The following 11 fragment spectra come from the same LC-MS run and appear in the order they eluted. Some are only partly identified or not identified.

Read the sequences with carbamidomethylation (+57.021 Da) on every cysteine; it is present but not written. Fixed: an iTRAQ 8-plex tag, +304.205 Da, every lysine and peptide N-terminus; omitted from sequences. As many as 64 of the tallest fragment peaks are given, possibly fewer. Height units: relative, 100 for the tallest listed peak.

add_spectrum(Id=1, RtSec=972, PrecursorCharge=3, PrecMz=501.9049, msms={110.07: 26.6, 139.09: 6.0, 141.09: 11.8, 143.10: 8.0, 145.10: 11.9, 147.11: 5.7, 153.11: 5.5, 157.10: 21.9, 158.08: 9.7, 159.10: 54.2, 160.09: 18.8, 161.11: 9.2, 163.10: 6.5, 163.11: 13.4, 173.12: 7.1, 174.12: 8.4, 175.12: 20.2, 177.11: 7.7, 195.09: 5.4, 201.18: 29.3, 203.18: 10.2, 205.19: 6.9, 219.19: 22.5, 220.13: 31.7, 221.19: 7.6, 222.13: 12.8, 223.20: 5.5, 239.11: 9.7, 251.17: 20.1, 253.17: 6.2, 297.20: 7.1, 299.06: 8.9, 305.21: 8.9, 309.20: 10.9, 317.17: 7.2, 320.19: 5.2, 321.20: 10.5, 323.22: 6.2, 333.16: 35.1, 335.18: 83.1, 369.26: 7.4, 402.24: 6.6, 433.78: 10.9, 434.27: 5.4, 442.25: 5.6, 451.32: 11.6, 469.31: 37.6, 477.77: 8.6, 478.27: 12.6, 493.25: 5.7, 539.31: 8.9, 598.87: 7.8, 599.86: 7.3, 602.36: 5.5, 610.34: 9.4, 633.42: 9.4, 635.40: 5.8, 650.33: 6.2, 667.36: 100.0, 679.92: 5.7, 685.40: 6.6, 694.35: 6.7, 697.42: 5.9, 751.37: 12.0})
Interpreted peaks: -
ID: unidentified

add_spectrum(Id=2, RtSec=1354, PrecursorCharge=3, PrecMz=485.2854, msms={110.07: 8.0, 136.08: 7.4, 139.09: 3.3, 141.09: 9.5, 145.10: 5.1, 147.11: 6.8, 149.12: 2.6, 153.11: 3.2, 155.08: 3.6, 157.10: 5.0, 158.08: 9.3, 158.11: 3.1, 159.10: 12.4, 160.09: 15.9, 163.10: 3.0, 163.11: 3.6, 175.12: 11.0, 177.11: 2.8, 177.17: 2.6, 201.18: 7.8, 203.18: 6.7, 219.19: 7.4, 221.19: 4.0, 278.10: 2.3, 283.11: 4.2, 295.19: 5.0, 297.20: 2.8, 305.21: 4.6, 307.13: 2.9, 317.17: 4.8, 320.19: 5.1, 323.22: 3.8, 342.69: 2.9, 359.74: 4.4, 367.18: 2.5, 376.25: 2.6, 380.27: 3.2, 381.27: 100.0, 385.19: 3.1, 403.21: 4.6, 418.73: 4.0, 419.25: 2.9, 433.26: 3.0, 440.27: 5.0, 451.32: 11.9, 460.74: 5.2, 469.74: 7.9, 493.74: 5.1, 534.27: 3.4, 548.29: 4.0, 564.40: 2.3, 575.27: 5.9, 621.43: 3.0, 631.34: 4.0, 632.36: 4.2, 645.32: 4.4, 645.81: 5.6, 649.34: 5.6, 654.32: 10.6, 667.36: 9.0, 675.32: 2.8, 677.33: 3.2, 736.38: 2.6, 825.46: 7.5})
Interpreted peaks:
451.32 → y1 +K
564.40 → y2 +L
359.74 → y4++ +PG
376.25 → b1 +A
433.26 → b2 +G
548.29 → b3 +D
649.34 → b4 +T
736.38 → b5 +S
631.34 → b4-H2O
305.21 → intact tag
ID: AGDTSPGLK, high, 90%
Modified residues: only the fixed ones; Molecular formula: C49[13C]14H108N16[15N]2O20; Share of listed intensity explained: 11%; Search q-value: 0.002

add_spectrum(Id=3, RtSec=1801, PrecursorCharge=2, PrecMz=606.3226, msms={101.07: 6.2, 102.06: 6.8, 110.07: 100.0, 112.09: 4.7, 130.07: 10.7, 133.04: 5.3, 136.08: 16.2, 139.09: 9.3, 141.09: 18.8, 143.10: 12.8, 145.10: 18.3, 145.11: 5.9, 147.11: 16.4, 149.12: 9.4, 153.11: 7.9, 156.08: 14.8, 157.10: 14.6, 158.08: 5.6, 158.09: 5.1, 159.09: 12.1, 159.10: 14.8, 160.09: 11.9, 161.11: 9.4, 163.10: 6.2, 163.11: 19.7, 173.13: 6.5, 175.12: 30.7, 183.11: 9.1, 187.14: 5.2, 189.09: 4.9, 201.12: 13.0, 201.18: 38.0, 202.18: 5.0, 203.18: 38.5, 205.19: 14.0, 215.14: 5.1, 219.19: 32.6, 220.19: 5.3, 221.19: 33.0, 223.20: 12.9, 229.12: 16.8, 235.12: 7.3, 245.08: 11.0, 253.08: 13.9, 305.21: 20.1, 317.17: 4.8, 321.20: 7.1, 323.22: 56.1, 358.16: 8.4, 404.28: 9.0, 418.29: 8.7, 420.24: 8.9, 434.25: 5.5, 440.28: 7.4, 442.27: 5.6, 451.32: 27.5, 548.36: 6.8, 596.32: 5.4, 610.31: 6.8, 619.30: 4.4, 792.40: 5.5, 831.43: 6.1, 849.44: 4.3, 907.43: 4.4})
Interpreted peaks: -
ID: unassigned

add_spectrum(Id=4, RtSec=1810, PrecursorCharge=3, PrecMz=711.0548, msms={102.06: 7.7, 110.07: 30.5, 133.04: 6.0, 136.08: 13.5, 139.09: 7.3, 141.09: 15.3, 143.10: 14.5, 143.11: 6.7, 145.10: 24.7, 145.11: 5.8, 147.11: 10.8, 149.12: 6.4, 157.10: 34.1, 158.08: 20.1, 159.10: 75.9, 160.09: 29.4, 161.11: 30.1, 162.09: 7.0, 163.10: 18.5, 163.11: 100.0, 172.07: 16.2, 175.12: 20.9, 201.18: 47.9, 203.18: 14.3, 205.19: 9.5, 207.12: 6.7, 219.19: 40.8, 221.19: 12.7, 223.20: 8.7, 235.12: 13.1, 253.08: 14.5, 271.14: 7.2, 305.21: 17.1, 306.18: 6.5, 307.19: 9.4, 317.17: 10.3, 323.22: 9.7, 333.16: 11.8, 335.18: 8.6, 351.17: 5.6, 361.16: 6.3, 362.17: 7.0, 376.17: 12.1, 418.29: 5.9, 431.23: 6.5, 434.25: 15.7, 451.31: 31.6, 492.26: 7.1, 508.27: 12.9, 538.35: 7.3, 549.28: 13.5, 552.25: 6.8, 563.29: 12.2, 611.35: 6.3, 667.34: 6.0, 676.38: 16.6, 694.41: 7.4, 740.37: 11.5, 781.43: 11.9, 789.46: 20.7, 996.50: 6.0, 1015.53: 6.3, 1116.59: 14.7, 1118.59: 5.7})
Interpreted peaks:
451.31 → y1 +K
694.41 → y3 +EN
781.43 → y4 +S
1015.53 → y6 +PH
508.27 → y6++
434.25 → b1 +E
563.29 → b2 +E
676.38 → b3 +I
789.46 → b4 +L
1116.59 → b7 +PTE
102.06 → imm E
110.07 → imm H
305.21 → intact tag
ID: EEILPTEPHSENK, high, 90%
Modified residues: only the fixed ones; Molecular formula: C79[13C]14H151N23[15N]2O31; Share of listed intensity explained: 20%; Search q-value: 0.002

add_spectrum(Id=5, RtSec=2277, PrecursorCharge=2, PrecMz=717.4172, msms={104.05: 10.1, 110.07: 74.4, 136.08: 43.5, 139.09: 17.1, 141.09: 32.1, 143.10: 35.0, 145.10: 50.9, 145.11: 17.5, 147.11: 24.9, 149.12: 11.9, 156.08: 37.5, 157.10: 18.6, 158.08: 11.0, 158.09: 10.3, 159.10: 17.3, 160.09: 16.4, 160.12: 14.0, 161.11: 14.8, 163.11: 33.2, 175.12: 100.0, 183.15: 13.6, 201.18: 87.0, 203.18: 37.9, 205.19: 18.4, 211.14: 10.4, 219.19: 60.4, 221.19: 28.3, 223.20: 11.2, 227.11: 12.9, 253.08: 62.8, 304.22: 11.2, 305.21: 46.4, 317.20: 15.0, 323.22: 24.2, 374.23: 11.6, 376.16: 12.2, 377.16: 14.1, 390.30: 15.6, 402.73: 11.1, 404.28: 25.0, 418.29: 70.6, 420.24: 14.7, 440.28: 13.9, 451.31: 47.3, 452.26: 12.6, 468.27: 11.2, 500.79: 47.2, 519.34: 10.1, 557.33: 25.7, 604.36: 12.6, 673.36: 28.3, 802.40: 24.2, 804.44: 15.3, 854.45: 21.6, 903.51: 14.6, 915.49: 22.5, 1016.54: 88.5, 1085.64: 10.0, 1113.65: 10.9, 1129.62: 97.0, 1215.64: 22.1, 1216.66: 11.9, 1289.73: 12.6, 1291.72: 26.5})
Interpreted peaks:
175.12 → y1 +R
673.36 → y6
802.40 → y7 +E
915.49 → y8 +I
1016.54 → y9 +T
418.29 → b1 +I
519.34 → b2 +T
158.09 → y1-NH3
1113.65 → b8-NH3
390.30 → a1
ID: ITIENAALER, high, 85%
Modified residues: only the fixed ones; Molecular formula: C55[13C]7H108N17[15N]O20; Share of listed intensity explained: 21%; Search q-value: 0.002

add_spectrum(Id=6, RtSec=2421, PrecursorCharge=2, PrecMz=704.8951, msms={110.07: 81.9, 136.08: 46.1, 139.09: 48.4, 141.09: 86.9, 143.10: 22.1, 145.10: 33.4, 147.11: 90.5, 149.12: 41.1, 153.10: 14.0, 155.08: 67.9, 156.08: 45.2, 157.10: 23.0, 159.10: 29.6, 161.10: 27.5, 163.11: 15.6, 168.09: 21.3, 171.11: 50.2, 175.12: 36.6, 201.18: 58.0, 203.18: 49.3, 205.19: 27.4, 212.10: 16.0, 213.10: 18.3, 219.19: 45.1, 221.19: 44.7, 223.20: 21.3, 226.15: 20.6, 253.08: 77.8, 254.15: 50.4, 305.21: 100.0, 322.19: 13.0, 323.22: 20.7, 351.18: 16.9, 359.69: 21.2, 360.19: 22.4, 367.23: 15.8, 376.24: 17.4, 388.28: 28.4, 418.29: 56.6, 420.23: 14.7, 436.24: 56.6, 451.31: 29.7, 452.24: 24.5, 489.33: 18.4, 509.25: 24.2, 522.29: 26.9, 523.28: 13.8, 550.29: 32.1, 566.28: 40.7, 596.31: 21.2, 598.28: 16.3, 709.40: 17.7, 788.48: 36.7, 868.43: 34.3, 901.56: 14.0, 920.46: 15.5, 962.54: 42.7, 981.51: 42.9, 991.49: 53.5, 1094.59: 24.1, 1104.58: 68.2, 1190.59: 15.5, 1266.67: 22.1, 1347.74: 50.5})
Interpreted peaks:
175.12 → y1 +R
322.19 → y2 +F
920.46 → y7
991.49 → y8 +A
418.29 → b1 +I
489.33 → b2 +A
ID: IAQQVENFR, low, 50%

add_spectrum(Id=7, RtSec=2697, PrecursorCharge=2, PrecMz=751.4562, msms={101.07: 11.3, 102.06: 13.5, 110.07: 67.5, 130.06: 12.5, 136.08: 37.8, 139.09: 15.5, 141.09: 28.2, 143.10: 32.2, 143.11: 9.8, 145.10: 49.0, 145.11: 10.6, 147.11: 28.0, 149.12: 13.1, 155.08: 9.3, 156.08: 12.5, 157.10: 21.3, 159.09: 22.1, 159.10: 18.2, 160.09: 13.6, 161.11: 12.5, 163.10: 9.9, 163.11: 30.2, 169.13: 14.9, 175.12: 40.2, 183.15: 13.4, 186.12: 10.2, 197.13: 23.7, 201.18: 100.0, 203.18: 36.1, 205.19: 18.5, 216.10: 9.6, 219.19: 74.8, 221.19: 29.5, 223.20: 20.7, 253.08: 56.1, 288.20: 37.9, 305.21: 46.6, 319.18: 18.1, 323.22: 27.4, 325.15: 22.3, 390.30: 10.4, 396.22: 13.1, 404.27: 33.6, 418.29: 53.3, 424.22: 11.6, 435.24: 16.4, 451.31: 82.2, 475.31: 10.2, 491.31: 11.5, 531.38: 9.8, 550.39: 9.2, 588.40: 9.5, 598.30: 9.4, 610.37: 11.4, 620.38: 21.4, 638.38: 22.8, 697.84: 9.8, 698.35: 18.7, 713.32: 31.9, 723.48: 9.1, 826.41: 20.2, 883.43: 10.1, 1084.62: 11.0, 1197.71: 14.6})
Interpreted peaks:
451.31 → y1 +K
550.39 → y2 +V
1084.62 → y6
418.29 → b1 +I
531.38 → b2 +L
390.30 → a1
102.06 → imm E
136.08 → imm Y
ID: ILEEYVK, very low, 30%

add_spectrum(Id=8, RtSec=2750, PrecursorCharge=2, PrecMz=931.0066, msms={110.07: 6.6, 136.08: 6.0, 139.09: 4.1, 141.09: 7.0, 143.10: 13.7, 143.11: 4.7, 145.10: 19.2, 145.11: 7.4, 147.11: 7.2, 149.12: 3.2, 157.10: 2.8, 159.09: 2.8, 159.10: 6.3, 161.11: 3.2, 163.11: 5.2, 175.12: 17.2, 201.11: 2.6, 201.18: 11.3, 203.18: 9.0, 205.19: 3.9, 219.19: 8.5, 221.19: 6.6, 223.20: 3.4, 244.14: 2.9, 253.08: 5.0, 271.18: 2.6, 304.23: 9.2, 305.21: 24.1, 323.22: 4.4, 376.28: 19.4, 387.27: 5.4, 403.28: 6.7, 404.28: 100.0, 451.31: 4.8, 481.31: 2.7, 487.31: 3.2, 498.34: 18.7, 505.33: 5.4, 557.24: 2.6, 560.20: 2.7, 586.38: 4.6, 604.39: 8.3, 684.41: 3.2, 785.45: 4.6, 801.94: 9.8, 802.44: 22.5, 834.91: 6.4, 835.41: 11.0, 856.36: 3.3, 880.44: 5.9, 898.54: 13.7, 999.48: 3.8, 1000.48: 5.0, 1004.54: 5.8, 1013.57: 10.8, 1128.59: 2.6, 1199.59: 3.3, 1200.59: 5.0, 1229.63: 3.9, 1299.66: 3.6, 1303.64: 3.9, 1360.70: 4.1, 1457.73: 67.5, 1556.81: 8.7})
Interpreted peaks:
175.12 → y1 +R
498.34 → y4 +PLI
684.41 → y6 +GE
785.45 → y7 +T
898.54 → y8 +I
1013.57 → y9 +D
1128.59 → y10 +D
1229.63 → y11 +T
1360.70 → y12 +M
1457.73 → y13 +P
404.28 → b1 +V
271.18 → y2-NH3
481.31 → y4-NH3
376.28 → a1
560.20 → internal-PMTDD
ID: VPMTDDITGEPLIR, very high, 99%
Modified residues: only the fixed ones; Molecular formula: C74[13C]7H137N20[15N]O26S; Share of listed intensity explained: 45%; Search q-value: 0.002

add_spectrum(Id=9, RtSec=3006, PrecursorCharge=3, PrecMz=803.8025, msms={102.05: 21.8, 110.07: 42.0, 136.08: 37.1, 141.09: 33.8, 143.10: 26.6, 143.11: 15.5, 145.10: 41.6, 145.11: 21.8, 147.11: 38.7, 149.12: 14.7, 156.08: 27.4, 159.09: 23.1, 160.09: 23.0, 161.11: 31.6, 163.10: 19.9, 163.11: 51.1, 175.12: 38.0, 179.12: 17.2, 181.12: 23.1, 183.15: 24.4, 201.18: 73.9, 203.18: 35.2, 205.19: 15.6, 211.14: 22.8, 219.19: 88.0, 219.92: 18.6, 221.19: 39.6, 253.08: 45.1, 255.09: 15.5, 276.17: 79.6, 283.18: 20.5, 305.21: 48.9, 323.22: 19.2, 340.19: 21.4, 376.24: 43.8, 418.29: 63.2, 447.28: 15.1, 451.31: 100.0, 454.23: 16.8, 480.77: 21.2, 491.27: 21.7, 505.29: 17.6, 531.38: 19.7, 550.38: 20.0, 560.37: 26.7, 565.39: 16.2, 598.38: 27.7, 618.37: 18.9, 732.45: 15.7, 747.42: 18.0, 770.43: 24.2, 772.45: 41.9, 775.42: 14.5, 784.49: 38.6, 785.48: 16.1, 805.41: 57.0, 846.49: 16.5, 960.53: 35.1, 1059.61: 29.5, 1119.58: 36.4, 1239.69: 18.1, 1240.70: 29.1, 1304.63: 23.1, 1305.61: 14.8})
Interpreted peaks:
451.31 → y1 +K
550.38 → y2 +V
784.49 → y4 +SF
376.24 → b1 +A
447.28 → b2 +A
560.37 → b3 +L
732.45 → b5 +TA
846.49 → b6 +N
960.53 → b7 +N
1059.61 → b8 +V
618.37 → y8-H2O++
102.05 → imm E
ID: AALTANNVPLENISFVK, very high, 99%
Modified residues: only the fixed ones; Molecular formula: C95[13C]14H181N27[15N]2O31; Share of listed intensity explained: 19%; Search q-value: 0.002

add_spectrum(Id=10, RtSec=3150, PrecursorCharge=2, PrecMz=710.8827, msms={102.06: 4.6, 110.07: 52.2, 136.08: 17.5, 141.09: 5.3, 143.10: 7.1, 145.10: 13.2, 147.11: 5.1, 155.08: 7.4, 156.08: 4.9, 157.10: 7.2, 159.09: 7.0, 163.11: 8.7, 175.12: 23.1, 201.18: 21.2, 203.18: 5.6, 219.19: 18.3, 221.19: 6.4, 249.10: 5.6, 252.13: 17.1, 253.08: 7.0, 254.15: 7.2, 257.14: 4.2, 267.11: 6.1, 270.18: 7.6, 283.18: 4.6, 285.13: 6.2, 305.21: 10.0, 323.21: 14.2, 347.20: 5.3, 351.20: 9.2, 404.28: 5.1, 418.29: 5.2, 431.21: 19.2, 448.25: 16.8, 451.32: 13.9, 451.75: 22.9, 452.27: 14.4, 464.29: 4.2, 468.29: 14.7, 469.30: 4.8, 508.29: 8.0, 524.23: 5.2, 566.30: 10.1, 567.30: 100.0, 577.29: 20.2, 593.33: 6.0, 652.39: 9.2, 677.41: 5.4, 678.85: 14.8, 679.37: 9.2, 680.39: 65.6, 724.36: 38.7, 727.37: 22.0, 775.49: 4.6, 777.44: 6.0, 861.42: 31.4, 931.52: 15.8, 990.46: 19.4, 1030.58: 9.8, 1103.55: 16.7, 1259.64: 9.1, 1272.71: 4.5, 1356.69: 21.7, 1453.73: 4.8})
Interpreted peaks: -
ID: no peptide assigned
Seems to contain ions of: FDLPPGVLEHFETATR (3+), giving y1 175.12, y3 347.20, y4 448.25, b2 567.30, y5 577.29, b3 680.39, y6 724.36, b4 777.44, y7 861.42, b6 931.52, y8 990.46, b7 1030.58, y9 1103.55, y11 1259.64, b9 1272.71, y12 1356.69, y13 1453.73

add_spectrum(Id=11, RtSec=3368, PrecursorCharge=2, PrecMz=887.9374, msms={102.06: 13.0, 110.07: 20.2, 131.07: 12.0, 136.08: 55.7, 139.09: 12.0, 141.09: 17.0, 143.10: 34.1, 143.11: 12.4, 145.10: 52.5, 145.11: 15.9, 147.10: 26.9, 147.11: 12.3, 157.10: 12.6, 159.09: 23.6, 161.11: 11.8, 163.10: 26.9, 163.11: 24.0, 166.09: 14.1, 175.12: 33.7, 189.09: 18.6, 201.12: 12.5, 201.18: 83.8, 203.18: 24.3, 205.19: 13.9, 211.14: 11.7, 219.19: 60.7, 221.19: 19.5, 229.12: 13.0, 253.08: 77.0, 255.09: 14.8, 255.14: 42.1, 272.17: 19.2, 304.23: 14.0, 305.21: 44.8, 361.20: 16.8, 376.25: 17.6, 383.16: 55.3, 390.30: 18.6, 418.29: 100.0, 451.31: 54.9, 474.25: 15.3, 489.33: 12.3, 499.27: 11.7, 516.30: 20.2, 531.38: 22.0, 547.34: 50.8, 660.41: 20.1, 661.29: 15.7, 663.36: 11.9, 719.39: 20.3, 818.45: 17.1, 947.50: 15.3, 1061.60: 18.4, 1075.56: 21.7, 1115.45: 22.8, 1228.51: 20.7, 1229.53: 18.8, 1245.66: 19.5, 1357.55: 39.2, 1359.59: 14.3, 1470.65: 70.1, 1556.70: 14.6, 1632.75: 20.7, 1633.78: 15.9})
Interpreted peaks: -
ID: no reliable match

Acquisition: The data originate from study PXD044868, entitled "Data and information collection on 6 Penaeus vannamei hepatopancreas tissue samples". The sample material stems from Penaeus vannamei. The sample: material: hepatopancreas; treatment: white spot syndrome virus infection; time: 12 h post infection. Proteolysis: trypsin. Measurements were performed with Q Exactive HF as the instrument.